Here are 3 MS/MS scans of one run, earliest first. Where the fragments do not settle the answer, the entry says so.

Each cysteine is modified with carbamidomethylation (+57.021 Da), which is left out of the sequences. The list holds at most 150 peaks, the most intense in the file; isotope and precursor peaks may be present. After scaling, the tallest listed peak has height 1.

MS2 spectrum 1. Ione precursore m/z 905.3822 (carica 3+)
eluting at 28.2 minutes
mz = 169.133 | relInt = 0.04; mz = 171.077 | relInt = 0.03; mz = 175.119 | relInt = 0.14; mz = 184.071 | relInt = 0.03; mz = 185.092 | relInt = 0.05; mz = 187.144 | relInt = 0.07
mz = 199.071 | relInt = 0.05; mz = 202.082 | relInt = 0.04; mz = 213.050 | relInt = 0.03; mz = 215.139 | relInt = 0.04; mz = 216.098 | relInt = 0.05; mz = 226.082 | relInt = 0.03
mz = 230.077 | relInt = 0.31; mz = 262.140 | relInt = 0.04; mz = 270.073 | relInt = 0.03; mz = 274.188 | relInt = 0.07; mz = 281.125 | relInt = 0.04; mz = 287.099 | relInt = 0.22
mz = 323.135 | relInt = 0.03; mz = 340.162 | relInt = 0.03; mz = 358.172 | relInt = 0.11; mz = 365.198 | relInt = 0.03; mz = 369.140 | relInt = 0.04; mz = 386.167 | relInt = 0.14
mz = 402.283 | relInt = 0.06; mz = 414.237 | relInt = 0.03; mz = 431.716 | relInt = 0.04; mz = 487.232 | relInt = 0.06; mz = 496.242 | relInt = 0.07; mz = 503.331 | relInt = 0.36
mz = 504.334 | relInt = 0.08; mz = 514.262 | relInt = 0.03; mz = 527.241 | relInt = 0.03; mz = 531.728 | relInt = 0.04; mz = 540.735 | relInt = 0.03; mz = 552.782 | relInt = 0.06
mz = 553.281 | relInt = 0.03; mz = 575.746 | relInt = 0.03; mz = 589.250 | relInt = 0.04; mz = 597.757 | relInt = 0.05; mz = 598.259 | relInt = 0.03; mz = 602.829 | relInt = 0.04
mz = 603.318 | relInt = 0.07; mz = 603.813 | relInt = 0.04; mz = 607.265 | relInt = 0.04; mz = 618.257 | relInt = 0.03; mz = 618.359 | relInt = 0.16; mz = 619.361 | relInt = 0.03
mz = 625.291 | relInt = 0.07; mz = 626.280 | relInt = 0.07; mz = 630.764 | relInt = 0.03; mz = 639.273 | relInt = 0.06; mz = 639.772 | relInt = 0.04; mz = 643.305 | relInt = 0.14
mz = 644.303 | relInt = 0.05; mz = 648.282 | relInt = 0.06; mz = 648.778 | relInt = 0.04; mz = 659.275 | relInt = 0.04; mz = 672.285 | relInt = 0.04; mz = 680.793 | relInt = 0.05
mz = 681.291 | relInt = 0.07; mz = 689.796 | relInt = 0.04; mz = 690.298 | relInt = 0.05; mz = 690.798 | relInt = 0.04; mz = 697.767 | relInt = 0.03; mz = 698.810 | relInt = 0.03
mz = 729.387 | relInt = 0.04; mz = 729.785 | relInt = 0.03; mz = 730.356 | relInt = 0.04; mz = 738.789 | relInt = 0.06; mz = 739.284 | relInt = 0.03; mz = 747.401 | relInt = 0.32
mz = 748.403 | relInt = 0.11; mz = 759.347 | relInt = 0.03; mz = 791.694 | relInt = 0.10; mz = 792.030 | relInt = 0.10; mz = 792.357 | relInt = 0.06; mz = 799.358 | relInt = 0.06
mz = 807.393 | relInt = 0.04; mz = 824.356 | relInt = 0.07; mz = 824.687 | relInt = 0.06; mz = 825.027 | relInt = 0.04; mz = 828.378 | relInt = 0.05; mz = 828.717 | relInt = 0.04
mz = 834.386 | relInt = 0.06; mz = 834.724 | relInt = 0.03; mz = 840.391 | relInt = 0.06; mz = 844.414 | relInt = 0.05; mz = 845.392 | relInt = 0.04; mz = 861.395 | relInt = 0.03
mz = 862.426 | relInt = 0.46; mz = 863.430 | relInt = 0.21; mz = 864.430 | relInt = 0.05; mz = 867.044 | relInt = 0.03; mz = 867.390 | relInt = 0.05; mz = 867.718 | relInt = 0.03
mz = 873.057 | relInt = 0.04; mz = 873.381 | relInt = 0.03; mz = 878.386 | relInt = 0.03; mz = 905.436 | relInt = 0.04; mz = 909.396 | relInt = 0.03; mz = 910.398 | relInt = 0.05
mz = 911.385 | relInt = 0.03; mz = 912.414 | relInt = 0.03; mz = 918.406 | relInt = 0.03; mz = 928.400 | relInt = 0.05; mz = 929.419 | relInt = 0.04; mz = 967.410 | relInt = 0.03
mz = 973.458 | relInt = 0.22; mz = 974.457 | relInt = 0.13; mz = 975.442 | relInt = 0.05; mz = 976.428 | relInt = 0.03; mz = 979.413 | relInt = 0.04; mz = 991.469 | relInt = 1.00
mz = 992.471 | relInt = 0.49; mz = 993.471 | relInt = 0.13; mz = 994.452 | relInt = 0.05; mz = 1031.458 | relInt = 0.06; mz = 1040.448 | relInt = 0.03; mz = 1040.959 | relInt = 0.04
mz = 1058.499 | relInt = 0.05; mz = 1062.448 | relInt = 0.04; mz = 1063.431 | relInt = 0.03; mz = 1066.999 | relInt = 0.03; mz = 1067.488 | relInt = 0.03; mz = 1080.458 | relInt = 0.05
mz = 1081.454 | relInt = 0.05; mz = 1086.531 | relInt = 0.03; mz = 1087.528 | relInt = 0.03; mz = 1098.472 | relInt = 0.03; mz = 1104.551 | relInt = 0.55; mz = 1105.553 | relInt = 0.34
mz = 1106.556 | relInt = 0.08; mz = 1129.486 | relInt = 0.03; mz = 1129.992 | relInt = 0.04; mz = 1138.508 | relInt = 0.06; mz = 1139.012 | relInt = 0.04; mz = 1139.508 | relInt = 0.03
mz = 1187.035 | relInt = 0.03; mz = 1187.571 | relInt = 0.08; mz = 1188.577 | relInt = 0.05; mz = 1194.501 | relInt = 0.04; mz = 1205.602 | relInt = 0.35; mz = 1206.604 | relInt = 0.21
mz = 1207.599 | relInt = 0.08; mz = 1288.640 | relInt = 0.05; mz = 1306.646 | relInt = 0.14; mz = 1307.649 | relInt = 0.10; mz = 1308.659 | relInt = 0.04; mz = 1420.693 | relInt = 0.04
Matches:
- NDGVKESS[Phospho]ES[Phospho]TNTTIEDEDTKVR | 50%
- NDGVKES[Phospho]SES[Phospho]TNTTIEDEDTKVR | 25%
- NDGVKESS[Phospho]EST[Phospho]NTTIEDEDTKVR | 10%
- none of these | 15%
The fragments leave the site open.
Observed mass: 2713.125 Da
Assigned peaks (top candidate): 175.119 y1 | 187.144 int(TI-CO) | 202.082 a2 | 213.050 b2-NH3 | 215.139 int(TI) | 216.098 int(TN) | 230.077 b2 | 270.073 b3-NH3 | 274.188 y2 | 287.099 b3 | 358.172 a4 | 365.198 y6-H2O++ | 369.140 b4-NH3 | 386.167 b4 | 402.283 y3 | 414.237 int(GVKE) | 431.716 y7++ | 487.232 y8-H2O++ | 496.242 y8++ | 503.331 y4 | 504.334 y4 isotope | 514.262 b5 | 552.782 y9++ | 553.281 y9++ isotope | 618.359 y5 | 619.361 y5 isotope | 625.291 b6-H2O | 626.280 b6-NH3 | 643.305 b6 | 644.303 b6 isotope | 729.387 y6-H2O | 747.401 y6 | 748.403 y6 isotope | 799.358 b8-H3PO4 | 844.414 y7-H2O | 862.426 y7 | 863.430 y7 isotope | 864.430 y7 2nd isotope | 909.396 y15++ | 928.400 b9-H3PO4 | 973.458 y8-H2O | 974.457 y8-H2O isotope | 991.469 y8 | 992.471 y8 isotope | 993.471 y8 2nd isotope | 1087.528 y9-NH3 | 1104.551 y9 | 1105.553 y9 isotope | 1106.556 y9 2nd isotope | 1205.602 y10 | 1206.604 y10 isotope | 1207.599 y10 2nd isotope | 1288.640 y11-H2O | 1306.646 y11 | 1307.649 y11 isotope | 1308.659 y11 2nd isotope | 1420.693 y12

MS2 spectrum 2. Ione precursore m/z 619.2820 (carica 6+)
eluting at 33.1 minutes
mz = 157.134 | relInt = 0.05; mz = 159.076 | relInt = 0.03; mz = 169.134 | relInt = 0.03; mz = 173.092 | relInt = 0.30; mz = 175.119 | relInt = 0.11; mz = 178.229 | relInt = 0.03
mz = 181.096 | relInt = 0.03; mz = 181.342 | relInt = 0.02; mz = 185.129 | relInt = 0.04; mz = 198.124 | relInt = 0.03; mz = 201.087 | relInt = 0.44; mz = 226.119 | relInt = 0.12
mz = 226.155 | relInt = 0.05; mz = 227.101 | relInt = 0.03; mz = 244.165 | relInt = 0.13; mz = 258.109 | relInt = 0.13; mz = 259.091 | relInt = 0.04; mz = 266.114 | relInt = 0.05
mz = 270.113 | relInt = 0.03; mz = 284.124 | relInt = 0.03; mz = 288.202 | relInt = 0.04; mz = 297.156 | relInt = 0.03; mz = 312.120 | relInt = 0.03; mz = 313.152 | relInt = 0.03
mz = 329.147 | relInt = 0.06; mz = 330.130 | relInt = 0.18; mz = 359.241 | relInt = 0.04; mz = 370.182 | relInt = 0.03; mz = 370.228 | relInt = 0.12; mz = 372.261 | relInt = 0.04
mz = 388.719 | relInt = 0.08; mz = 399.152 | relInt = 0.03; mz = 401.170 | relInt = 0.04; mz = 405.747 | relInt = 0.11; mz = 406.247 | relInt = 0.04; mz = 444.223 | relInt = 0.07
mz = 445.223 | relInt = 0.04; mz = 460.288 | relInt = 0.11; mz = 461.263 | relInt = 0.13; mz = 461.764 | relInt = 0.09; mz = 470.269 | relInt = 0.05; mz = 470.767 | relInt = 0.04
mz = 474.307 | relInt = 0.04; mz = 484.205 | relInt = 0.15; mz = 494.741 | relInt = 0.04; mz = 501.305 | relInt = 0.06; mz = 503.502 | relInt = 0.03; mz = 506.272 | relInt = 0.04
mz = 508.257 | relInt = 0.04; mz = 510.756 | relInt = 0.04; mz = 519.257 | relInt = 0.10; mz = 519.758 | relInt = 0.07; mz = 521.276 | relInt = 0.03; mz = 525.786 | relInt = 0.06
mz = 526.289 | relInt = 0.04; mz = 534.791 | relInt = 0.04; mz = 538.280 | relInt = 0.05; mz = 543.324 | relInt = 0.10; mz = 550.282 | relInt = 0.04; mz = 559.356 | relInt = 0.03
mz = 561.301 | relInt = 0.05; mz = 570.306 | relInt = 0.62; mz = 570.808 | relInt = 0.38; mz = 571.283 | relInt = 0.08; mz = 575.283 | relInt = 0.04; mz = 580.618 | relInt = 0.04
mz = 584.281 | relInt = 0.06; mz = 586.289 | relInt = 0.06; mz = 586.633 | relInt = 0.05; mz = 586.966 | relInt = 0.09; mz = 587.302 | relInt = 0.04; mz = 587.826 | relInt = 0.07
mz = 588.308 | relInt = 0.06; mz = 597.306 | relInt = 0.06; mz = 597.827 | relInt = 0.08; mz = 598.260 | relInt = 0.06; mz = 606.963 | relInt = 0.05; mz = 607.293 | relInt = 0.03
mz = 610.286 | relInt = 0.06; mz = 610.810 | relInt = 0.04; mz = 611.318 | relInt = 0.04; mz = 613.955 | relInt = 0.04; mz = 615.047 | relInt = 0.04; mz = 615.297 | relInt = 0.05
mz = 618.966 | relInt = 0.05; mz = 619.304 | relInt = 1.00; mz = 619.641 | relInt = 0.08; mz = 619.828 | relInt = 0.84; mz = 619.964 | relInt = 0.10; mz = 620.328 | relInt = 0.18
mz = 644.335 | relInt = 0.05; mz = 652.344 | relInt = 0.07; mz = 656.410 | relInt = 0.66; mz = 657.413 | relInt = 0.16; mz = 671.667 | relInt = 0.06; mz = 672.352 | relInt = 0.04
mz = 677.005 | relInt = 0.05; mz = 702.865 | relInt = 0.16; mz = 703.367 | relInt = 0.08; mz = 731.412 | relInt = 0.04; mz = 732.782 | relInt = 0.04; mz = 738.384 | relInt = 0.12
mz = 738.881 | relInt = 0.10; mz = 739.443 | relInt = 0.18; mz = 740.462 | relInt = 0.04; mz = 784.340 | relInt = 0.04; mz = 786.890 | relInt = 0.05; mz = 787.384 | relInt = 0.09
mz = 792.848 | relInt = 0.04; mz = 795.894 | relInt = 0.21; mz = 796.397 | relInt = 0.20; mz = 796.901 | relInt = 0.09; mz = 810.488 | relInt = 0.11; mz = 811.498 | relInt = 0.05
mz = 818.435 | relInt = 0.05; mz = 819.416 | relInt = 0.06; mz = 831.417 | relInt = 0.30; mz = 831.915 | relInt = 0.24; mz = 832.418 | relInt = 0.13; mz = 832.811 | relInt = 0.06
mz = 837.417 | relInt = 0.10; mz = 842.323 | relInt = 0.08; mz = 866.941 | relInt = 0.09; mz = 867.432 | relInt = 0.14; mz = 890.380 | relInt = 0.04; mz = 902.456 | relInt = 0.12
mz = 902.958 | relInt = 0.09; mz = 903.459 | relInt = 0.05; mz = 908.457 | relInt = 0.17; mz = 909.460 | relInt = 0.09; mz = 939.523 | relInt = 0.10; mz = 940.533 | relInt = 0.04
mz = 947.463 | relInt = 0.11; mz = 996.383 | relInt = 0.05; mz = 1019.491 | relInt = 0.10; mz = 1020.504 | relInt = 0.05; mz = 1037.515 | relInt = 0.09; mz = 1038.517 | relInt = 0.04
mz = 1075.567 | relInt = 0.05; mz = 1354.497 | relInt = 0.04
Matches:
- AEGAGTEEEGT[Phospho]PKESEPQAAADATEVKESTEEKPK | 60%
- AEGAGTEEEGTPKES[Phospho]EPQAAADATEVKESTEEKPK | 20%
- AEGAGT[Phospho]EEEGTPKESEPQAAADATEVKESTEEKPK | 20%
The fragments leave the site open.
Observed mass: 3709.648 Da
Assigned peaks (top candidate): 173.092 a2 | 201.087 b2 | 226.155 y2-H2O | 244.165 y2 | 258.109 b3 | 297.156 int(PQA) | 329.147 b4 | 372.261 y3 | 501.305 y4 | 538.280 y9++ | 587.826 y10++ | 598.260 b7-H2O | 652.344 y11++ | 677.005 y19+++ | 702.865 y12++ | 703.367 y12++ isotope | 738.384 y13++ | 738.881 y13++ isotope | 786.890 y14-H2O++ | 787.384 y14-NH3++ | 792.848 b16-H3PO4++ | 795.894 y14++ | 796.397 y14++ isotope | 796.901 y14++ 2nd isotope | 818.435 y7 | 831.417 y15++ | 831.915 y15++ isotope | 832.418 y15++ 2nd isotope | 832.811 b16-H2O++ | 866.941 y16++ | 902.456 y17++ | 902.958 y17++ isotope | 903.459 y17++ 2nd isotope | 947.463 y8 | 1075.567 y9

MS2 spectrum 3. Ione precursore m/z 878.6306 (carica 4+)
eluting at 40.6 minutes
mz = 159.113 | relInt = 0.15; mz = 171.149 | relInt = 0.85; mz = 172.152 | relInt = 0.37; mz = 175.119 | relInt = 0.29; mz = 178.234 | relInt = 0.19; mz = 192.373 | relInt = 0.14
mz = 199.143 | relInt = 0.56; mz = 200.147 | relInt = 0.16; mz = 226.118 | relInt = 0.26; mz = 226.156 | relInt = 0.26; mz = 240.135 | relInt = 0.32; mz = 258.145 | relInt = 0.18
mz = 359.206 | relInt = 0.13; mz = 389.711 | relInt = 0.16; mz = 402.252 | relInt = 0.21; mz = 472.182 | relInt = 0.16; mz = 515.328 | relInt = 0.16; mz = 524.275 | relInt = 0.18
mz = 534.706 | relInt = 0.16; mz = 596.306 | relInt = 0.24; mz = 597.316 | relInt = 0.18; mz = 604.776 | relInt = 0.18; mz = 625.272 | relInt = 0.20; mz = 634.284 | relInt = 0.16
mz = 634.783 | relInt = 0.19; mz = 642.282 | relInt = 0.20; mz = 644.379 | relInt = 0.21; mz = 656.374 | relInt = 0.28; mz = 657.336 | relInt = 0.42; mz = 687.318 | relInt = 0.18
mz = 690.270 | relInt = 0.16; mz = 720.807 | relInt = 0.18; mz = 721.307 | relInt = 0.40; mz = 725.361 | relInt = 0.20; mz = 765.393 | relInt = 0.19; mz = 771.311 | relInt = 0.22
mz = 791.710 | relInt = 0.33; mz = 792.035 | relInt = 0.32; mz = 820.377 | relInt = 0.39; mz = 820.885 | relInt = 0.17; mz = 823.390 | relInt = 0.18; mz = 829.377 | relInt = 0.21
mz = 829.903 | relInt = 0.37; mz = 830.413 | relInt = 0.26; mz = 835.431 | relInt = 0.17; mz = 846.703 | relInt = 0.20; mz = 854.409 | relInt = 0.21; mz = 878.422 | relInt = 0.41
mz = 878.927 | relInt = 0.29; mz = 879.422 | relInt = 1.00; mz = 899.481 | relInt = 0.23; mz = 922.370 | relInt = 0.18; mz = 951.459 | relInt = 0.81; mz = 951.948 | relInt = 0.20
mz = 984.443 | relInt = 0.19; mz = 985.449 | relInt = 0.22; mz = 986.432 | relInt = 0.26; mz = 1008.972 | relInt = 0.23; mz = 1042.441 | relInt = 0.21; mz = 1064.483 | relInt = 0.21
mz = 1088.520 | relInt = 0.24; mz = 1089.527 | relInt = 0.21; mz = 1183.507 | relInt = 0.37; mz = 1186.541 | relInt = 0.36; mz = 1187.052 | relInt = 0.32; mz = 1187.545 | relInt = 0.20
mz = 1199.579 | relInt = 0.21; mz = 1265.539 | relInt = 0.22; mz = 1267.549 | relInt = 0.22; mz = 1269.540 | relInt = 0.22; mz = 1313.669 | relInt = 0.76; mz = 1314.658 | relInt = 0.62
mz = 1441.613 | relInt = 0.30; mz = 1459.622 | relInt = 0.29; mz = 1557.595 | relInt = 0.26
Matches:
- [Gln->pyro-Glu]-QKSDAEEDGVTGS[Phospho]QDEEDSKPKAEEDEILNR | 60%
- [Gln->pyro-Glu]-QKSDAEEDGVT[Phospho]GSQDEEDSKPKAEEDEILNR | 25%
The fragments leave the site open.
Observed mass: 3510.493 Da
Assigned peaks (top candidate): 175.119 y1 | 240.135 b2 | 258.145 int(GVT) | 402.252 y3 | 472.182 b9++ | 515.328 y4 | 642.282 b6 | 644.379 y5 | 657.336 y11++ | 771.311 b7 | 951.459 y16++ | 1008.972 y17++ | 1042.441 b10 | 1064.483 y18-NH3++ | 1088.520 y9 | 1089.527 y9 isotope | 1186.541 y21-H3PO4++ | 1187.052 y21-H3PO4++ isotope | 1187.545 y21-H3PO4++ 2nd isotope | 1199.579 y10-NH3 | 1269.540 b13-H3PO4 | 1313.669 y11

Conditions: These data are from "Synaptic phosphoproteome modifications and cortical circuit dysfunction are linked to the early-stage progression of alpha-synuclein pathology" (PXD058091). This one is from Mus musculus. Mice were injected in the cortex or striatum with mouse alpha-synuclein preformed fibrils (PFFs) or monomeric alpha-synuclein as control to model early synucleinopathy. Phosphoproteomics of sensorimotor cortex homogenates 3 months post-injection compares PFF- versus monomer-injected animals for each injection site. Recorded for this sample: strain: C57; material: sensorimotor cortex homogenate; treatment: alpha-synuclein preformed fibrils; time: 3 months post-injection; extract: phosphopeptide enrichment (PolyMAC). Peptides were generated by digestion with trypsin. These are HCD spectra acquired on Orbitrap Fusion Lumos.